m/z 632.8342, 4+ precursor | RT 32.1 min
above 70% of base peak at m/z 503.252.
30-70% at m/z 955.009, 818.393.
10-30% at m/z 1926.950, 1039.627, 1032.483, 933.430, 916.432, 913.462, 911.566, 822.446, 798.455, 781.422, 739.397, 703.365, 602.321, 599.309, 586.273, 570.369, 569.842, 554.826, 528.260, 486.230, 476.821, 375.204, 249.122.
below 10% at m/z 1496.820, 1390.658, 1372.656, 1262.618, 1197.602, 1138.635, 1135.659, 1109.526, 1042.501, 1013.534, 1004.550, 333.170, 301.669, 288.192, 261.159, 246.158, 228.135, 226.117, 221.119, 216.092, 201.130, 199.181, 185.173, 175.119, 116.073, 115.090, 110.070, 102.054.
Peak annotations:
- immonium E, 102.054
- y1, 175.119
- internal VQ, 228.135
- y2, 246.158
- y5²⁺, 301.669
- y3, 375.204
- y4-NH3, 486.230
- y4, 503.252
- b5, 570.369
- y5, 602.321
- y6, 703.365
- b14²⁺, 798.455
- y7, 818.393
- b8, 911.566
- y16-H2O²⁺, 913.462
- y8, 933.430
- b17-H2O²⁺, 955.009
- b18-H2O²⁺, 1004.550
- b18²⁺, 1013.534
- y9, 1032.483
- b9, 1039.627
- b10-NH3, 1135.659
- b13, 1496.820
Peptide call: KKLEADLIQIQSEVDDTVQEAR
Conf.: near certain, 99%
Modified residues: none
Formula: C107H182N30O40
Precursor mass error: -2.1 ppm
Backbone bonds with an ion: 12 of 21
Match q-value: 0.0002
Measured neutral mass: 2527.308 Da
Residues the ladder does not order: K1-A5, D6-I8, I10-E13

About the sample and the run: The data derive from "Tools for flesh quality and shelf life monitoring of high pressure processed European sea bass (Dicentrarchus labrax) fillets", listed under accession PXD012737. Organism of origin: Dicentrarchus labrax. The study tests how high pressure processing (600 MPa, 25 °C, 5 min) affects the quality and shelf life of European sea bass fillets stored at 2 °C, compared with unprocessed control fillets. Label-free SWATH-MS proteomics was run on pooled myofibrillar and sarcoplasmic protein extracts from control and processed fillets after short-term and long-term storage. Recorded for this sample: run type: pooled QC. The proteins underwent trypsin digestion. Tandem mass spectra were obtained on TripleTOF 5600.